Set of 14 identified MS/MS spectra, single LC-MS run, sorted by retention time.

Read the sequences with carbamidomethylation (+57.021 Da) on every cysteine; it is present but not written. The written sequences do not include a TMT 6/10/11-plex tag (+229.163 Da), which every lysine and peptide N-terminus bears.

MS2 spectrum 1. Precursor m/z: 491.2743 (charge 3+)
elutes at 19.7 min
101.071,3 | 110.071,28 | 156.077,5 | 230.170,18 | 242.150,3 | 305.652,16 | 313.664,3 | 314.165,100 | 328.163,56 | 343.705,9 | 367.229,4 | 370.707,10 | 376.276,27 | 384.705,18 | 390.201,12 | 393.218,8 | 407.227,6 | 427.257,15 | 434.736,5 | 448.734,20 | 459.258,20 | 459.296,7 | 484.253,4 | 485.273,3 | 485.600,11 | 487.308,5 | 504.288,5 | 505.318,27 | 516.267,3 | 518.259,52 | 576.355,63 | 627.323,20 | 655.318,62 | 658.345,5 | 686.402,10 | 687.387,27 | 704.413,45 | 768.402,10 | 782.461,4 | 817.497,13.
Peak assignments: y1 +K (376.276) | y2 +E (505.318) | y3 +A (576.355) | y4 +Q (704.413) | y5 +L (817.497) | b1 +C (390.201) | b2 +Q (518.259) | b3 +H (655.318) | b3^2+ (328.163) | b4 +L (768.402) | b4^2+ (384.705) | b5^2+ +Q (448.734) | b6^2+ +A (484.253) | y2-H2O (487.308) | y4-H2O (686.402) | y4-NH3 (687.387) | y4-H2O^2+ (343.705) | a3 (627.323) | prec-H2O^3+ (485.273) | prec-NH3^3+ (485.600) | int LQ (242.150) | immonium Q (101.071) | immonium H (110.071) | tag ion (230.170)
Shortlist:
  CQHLQAEK, 0.99
Elemental formula: C57[13C]8H108N16[15N]2O18S
Calculated monoisotopic mass: 1470.8019 Da
Neutral mass: 1470.801 Da
Residues whose order the peaks leave open: none

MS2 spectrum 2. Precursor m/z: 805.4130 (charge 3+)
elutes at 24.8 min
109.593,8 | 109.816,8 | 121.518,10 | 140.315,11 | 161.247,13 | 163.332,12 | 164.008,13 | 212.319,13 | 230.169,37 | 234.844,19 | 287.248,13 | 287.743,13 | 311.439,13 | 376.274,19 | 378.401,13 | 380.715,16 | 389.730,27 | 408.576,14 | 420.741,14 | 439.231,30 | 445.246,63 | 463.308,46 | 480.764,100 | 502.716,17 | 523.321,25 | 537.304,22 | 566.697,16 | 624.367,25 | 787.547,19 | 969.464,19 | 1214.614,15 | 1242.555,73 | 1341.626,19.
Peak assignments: y3 +TYR (439.231) | y9 (969.464) | y12 +GSE (1242.555) | y13 +V (1341.626) | b3 +GHV (523.321) | b4 +T (624.367) | b6^2+ +HQ (445.246) | b7^2+ +A (480.764) | b8^2+ +L (537.304) | tag ion (230.169)
Shortlist:
  GHVTHQALVGSEATGVSDTYR, 0.90
Elemental formula: C100[13C]4H165N30[15N]O35
Calculated monoisotopic mass: 2413.2189 Da
Neutral mass: 2413.217 Da
Residues whose order the peaks leave open: G1-V3, H5-Q6, G10-E12, A13-D18, T19-R21

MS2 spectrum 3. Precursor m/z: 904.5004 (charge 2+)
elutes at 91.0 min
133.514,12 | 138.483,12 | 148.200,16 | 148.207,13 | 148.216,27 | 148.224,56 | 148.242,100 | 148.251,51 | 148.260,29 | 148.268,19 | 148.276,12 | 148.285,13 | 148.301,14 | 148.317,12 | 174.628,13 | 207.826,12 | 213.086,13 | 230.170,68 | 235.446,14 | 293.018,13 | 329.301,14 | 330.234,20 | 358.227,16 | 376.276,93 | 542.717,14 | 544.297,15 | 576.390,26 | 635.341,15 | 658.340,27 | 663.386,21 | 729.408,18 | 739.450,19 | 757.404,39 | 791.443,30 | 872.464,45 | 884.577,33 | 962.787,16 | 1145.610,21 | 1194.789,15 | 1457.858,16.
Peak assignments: y1 +K (376.276) | y4 +ATD (663.386) | y5 +Q (791.443) | b1 +Q (358.227) | b3 +GE (544.297) | b4 +N (658.340) | b5 +V (757.404) | b8 +FLQ (1145.610) | a1 (330.234) | a5 (729.408) | tag ion (230.170)
Shortlist:
  QGENVFLQATDK, 0.99
Elemental formula: C74[13C]8H132N18[15N]2O25
Calculated monoisotopic mass: 1806.9882 Da
Neutral mass: 1806.986 Da
Residues whose order the peaks leave open: G2-E3, F6-L7, A9-D11

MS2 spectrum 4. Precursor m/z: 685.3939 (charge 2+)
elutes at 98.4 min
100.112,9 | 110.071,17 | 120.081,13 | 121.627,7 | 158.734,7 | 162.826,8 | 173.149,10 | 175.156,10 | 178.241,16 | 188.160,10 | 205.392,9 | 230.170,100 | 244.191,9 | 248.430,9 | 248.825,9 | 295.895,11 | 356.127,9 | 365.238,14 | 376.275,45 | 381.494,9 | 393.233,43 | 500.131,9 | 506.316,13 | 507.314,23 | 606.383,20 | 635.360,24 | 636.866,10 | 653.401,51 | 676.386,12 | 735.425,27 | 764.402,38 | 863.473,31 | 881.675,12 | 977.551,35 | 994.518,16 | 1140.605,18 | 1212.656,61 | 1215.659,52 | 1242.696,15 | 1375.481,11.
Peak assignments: y1 +K (376.275) | y2 +M (507.314) | y3 +V (606.383) | y4 +E (735.425) | y6 +LE (977.551) | b1 +Y (393.233) | b2 +L (506.316) | b3 +E (635.360) | b4 +E (764.402) | b5 +V (863.473) | b6 +M (994.518) | a1 (365.238) | prec-H2O^2+ (676.386) | tag ion (230.170)
Shortlist:
  YLEEVMK, 0.99
Elemental formula: C57[13C]8H106N10[15N]2O17S
Calculated monoisotopic mass: 1368.7729 Da
Neutral mass: 1368.773 Da
Residues whose order the peaks leave open: none

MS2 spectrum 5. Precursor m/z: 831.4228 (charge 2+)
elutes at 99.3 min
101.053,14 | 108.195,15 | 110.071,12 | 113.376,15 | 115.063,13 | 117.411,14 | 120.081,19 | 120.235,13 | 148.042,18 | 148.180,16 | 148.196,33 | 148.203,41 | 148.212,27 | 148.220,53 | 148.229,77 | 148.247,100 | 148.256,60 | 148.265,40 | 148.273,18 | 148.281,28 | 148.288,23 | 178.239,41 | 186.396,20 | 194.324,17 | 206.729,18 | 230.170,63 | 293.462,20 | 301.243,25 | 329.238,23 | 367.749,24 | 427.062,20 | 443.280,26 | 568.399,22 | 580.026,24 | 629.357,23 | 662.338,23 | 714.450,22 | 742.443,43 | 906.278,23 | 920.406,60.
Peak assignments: y7 (920.406) | b1 +V (329.238) | b2 +N (443.280) | b3 +W (629.357) | b4 +I (742.443) | a1 (301.243) | a4 (714.450) | tag ion (230.170)
Shortlist:
  VNWIPCNYPNR, 0.90
Elemental formula: C72[13C]4H113N20[15N]O19S
Calculated monoisotopic mass: 1660.8347 Da
Neutral mass: 1660.831 Da
Residues whose order the peaks leave open: P5-R11

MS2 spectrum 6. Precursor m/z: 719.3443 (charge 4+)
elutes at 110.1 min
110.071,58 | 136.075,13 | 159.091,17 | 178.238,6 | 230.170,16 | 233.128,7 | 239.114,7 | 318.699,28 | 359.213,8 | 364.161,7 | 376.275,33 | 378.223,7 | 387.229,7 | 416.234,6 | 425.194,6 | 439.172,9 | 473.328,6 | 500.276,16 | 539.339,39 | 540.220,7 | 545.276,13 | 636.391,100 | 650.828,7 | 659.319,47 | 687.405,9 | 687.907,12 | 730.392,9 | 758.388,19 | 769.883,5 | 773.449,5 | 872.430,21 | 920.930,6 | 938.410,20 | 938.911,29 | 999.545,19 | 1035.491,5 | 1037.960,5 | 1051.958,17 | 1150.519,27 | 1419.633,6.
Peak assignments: y1 +K (376.275) | y2 +Y (539.339) | y3 +P (636.391) | y3^2+ (318.699) | y4 +H (773.449) | y4^2+ (387.229) | y6 +PE (999.545) | y6^2+ (500.276) | y8^2+ +WD (650.828) | y10^2+ +TH (769.883) | b1 +E (359.213) | b2 +G (416.234) | b3 +E (545.276) | b4 +N (659.319) | b5 +V (758.388) | b6 +N (872.430) | b7 +Y (1035.491) | b8 +D (1150.519) | b13^2+ (938.410) | b10-H2O (1419.633) | a5 (730.392) | int TH (239.114) | int PEH (364.161) | int WTH (425.194) | int HWD (439.172) | int DWTH (540.220) | immonium H (110.071) | immonium Y (136.075) | immonium W (159.091) | tag ion (230.170) | b13^2+ isotope (938.911)
Shortlist:
  EGENVNYDWTHWDPEHPYK, 0.99
Elemental formula: C126[13C]8H182N30[15N]2O39
Calculated monoisotopic mass: 2873.3451 Da
Neutral mass: 2873.348 Da
Residues whose order the peaks leave open: T10-H11, W12-D13, P14-E15

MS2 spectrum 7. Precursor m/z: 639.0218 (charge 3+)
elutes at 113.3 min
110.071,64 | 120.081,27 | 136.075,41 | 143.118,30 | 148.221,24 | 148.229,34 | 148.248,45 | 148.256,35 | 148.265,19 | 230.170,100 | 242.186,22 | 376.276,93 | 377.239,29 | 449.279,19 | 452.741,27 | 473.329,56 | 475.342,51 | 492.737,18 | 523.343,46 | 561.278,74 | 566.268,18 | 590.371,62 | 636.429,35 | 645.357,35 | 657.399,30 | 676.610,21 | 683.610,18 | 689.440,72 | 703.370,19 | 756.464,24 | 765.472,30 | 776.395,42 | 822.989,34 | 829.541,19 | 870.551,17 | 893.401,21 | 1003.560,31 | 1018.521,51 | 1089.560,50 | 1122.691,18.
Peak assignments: y1 +K (376.276) | y2 +V (475.342) | y3 +D (590.371) | y4 +V (689.440) | b3 +WQT (645.357) | b4 +M (776.395) | b6 +IE (1018.521) | b7 +A (1089.560) | immonium H (110.071) | tag ion (230.170)
Shortlist:
  WQTMIEAHVDVK, 0.99
Elemental formula: C81[13C]8H141N19[15N]2O23S
Calculated monoisotopic mass: 1914.0439 Da
Neutral mass: 1914.044 Da
Residues whose order the peaks leave open: W1-T3, I5-E6

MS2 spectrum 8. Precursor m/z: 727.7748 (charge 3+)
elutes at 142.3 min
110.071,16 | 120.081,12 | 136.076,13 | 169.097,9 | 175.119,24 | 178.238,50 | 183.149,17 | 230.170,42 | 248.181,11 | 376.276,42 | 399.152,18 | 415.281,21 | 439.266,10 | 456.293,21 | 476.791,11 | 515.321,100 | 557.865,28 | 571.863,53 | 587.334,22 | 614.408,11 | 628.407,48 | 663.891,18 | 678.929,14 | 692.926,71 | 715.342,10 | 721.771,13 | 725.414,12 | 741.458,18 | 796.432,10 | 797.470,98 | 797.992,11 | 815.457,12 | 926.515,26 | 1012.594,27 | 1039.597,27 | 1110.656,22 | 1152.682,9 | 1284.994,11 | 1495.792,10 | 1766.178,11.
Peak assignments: y1 +R (175.119) | y4 +PAI (456.293) | y5 +M (587.334) | y7 +PL (797.470) | y8 +E (926.515) | y9 +L (1039.597) | y10 +L (1152.682) | b3^2+ +LKE (415.281) | b5^2+ +AE (515.321) | b6^2+ +L (571.863) | b7^2+ +L (628.407) | b8^2+ +E (692.926) | b9^2+ +P (741.458) | b10^2+ +L (797.992) | y4-NH3 (439.266) | prec-H2O^3+ (721.771) | int PA (169.097) | tag ion (230.170)
Shortlist:
  LKEAELLEPLMPAIR, 0.99
Elemental formula: C94[13C]8H175N21[15N]2O26S
Calculated monoisotopic mass: 2180.3008 Da
Neutral mass: 2180.303 Da
Residues whose order the peaks leave open: L1-E3, A4-E5, P12-I14

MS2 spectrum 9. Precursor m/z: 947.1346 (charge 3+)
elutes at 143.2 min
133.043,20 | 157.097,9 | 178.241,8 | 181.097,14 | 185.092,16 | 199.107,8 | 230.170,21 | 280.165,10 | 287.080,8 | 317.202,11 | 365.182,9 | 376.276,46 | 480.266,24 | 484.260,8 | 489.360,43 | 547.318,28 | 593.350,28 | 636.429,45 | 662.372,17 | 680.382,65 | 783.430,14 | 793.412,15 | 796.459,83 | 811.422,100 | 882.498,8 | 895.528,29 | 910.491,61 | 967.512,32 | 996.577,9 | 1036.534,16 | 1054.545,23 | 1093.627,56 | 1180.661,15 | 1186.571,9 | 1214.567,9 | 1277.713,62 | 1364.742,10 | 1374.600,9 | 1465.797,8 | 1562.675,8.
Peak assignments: y1 +K (376.276) | y2 +L (489.360) | y3 +F (636.429) | y4 +C (796.459) | y5 +V (895.528) | y6 +T (996.577) | y7 +P (1093.627) | y7^2+ (547.318) | y8 +S (1180.661) | y9 +P (1277.713) | y10 +S (1364.742) | y11 +T (1465.797) | b1 +S (317.202) | b2 +Y (480.266) | b3 +L (593.350) | b4 +S (680.382) | b5 +M (811.422) | b6 +V (910.491) | b7 +G (967.512) | b8 +S (1054.545) | b9 +C (1214.567) | b10 +C (1374.600) | b12 +TS (1562.675) | b4-H2O (662.372) | b5-H2O (793.412) | b8-H2O (1036.534) | a5 (783.430) | a6 (882.498) | int VG (157.097) | int PT-H2O (181.097) | int SP (185.092) | int PT (199.107) | immonium C(cam) (133.043) | tag ion (230.170)
Shortlist:
  SYLSMVGSCCTSPSPTVCFLK, 0.99
Elemental formula: C117[13C]8H201N27[15N]2O37S4
Calculated monoisotopic mass: 2838.3830 Da
Neutral mass: 2838.382 Da
Residues whose order the peaks leave open: none

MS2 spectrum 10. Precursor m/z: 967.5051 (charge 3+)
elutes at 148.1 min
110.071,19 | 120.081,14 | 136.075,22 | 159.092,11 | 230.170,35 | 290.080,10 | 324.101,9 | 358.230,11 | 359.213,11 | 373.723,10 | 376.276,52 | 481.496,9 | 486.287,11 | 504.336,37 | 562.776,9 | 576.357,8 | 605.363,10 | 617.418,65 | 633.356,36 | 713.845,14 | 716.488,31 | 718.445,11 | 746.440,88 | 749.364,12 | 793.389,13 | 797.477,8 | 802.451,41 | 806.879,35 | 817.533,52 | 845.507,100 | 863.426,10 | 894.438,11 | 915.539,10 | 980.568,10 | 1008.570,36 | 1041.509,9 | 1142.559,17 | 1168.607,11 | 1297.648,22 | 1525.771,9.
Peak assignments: y1 +K (376.276) | y2 +Q (504.336) | y3 +L (617.418) | y4 +V (716.488) | y5 +T (817.533) | b1 +Q (358.230) | b2 +Q (486.287) | b3 +F (633.356) | b4 +L (746.440) | b5 +V (845.507) | b6 +Y (1008.570) | b7 +C (1168.607) | b8 +E (1297.648) | b10 +ID (1525.771) | a3 (605.363) | a4 (718.445) | int CE (290.080) | int YC (324.101) | immonium F (120.081) | immonium Y (136.075) | immonium W (159.092) | tag ion (230.170)
Shortlist:
  QQFLVYCEIDGSGNGWTVLQK, 0.99
Elemental formula: C125[13C]8H204N30[15N]2O38S
Calculated monoisotopic mass: 2899.4944 Da
Neutral mass: 2899.493 Da
Residues whose order the peaks leave open: I9-D10, G11-W16
Probably mixed in: EFSAETFTFHADLCTLPEAEK, 3+, precursor 967.82. Ions: y3 (576.357) | b5 (793.389) | y5 (802.451) | b6 (894.438) | y6 (915.539) | b7 (1041.509) | b8 (1142.559)

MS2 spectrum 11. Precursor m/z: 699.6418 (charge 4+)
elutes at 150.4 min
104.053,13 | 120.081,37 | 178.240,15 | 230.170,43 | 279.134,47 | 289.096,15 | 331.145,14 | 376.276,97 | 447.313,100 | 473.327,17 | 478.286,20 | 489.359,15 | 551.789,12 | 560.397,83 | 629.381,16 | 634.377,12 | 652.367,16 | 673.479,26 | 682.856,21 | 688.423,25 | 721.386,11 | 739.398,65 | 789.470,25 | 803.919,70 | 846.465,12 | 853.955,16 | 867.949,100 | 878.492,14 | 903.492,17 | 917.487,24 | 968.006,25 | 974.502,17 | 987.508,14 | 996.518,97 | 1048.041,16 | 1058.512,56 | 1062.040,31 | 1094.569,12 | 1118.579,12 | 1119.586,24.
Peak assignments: y1 +K (376.276) | y2 +A (447.313) | y3 +L (560.397) | y4 +L (673.479) | b9^2+ (682.856) | b10^2+ +I (739.398) | b11^2+ +E (803.919) | b12^2+ +Q (867.949) | b13^2+ +V (917.487) | b14^2+ +T (968.006) | b15^2+ +G (996.518) | b16^2+ +M (1062.040) | b17^2+ +L (1118.579) | b15-H2O^2+ (987.508) | immonium M (104.053) | immonium F (120.081) | tag ion (230.170)
Shortlist:
  YLEEERPFAIEQVTGMLLAK, 0.99
Elemental formula: C122[13C]8H209N27[15N]2O36S
Calculated monoisotopic mass: 2794.5345 Da
Neutral mass: 2794.538 Da
Residues whose order the peaks leave open: Y1-A9

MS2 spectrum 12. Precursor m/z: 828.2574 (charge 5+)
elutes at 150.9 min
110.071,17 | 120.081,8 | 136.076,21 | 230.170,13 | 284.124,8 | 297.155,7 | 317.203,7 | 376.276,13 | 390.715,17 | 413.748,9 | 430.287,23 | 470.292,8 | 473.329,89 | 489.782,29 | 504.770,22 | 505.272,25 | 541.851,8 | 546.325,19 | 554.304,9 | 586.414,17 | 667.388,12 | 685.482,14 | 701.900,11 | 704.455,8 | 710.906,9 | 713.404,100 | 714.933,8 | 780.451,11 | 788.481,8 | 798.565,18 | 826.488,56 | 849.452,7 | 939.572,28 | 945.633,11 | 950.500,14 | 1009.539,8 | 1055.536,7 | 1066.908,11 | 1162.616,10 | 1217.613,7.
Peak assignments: y1 +K (376.276) | y2 +P (473.329) | y3 +I (586.414) | y4 +V (685.482) | y5 +L (798.565) | y6 +F (945.633) | y7^2+ +H (541.851) | y25^3+ (1066.908) | b1 +S (317.203) | b2 +L (430.287) | b5 +PAD (713.404) | b6 +I (826.488) | b7 +L (939.572) | int PAD (284.124) | int APQ (297.155) | immonium H (110.071) | immonium F (120.081) | immonium Y (136.076) | tag ion (230.170)
Shortlist:
  SLPADILYEDQQCLVFRDVAPQAPVHFLVIPK, 0.90
Elemental formula: C186[13C]8H304N44[15N]2O51S
Calculated monoisotopic mass: 4136.2538 Da
Neutral mass: 4136.251 Da
Residues whose order the peaks leave open: P3-D5, Y8-V25

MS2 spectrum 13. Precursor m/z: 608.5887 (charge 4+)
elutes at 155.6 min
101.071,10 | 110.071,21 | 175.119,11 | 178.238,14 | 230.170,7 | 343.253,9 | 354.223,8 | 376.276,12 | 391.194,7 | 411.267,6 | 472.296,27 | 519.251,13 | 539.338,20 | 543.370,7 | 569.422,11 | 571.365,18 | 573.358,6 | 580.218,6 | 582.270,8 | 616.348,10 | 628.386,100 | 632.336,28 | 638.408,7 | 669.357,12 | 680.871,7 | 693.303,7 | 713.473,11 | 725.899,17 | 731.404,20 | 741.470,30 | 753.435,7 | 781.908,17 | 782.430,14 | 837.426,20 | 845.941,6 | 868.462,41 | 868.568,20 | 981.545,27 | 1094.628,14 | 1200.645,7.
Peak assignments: y1 +R (175.119) | y3 +TD (391.194) | y4 +Q (519.251) | y5 +L (632.336) | y6 +V (731.404) | y7 +H (868.462) | y8 +I (981.545) | y9 +L (1094.628) | y10^2+ +H (616.348) | y11^2+ +E (680.871) | y13^2+ +AM (781.908) | y14^2+ +Q (845.941) | b1 +L (343.253) | b2 +E (472.296) | b3 +V (571.365) | b4 +G (628.386) | b5 +I (741.470) | b9 (1200.645) | b10^2+ +H (669.357) | b11^2+ +L (725.899) | y14-NH3^2+ (837.426) | a3 (543.370) | a5 (713.473) | immonium Q (101.071) | immonium H (110.071) | tag ion (230.170)
Shortlist:
  LEVGIQAMEHLIHVLQTDR, 0.99
Elemental formula: C104[13C]4H180N29[15N]O31S
Calculated monoisotopic mass: 2430.3256 Da
Neutral mass: 2430.326 Da
Residues whose order the peaks leave open: A7-M8, T17-D18

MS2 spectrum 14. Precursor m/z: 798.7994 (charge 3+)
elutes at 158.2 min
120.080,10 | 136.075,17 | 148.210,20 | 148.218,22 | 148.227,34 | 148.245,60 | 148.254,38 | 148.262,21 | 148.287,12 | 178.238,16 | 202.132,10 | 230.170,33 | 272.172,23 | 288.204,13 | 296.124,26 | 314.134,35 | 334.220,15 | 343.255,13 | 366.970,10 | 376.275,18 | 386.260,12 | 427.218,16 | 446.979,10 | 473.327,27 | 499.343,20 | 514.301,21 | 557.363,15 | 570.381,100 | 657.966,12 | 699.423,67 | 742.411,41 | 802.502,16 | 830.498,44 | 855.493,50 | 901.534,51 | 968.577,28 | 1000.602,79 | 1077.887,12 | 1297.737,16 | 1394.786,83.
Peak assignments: y2 +PR (272.172) | y4 +EI (514.301) | y6 +VE (742.411) | y7 +L (855.493) | y8 +L (968.577) | y11 +SEL (1297.737) | y12 +P (1394.786) | b2 +GV (386.260) | b3 +L (499.343) | b4 +A (570.381) | b6 +PY (830.498) | b7 +A (901.534) | b8 +V (1000.602) | a6 (802.502) | int PSE-H2O (296.124) | int PSE (314.134) | int PSEL (427.218) | immonium Y (136.075) | tag ion (230.170)
Shortlist:
  GVLAPYAVPSELLLVEEIPR, 0.99
Elemental formula: C109[13C]4H185N24[15N]O31
Calculated monoisotopic mass: 2393.3773 Da
Neutral mass: 2393.376 Da
Residues whose order the peaks leave open: G1-V2, P5-Y6, S10-L12, V15-E16, E17-I18, P19-R20

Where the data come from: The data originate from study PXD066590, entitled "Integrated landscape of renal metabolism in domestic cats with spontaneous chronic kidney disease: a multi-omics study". The biological source of the sample is Felis catus. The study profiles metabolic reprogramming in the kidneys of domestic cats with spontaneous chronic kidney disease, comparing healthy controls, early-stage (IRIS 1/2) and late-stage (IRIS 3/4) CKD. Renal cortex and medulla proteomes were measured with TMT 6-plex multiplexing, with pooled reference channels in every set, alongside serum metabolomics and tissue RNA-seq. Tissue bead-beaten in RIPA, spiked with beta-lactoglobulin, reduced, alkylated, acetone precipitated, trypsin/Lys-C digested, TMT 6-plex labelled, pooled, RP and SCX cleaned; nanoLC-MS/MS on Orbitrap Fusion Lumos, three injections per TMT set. Conditions of this sample: material: kidney medulla. Proteins were cut into peptides with trypsin. The instrument used was Orbitrap Fusion Lumos.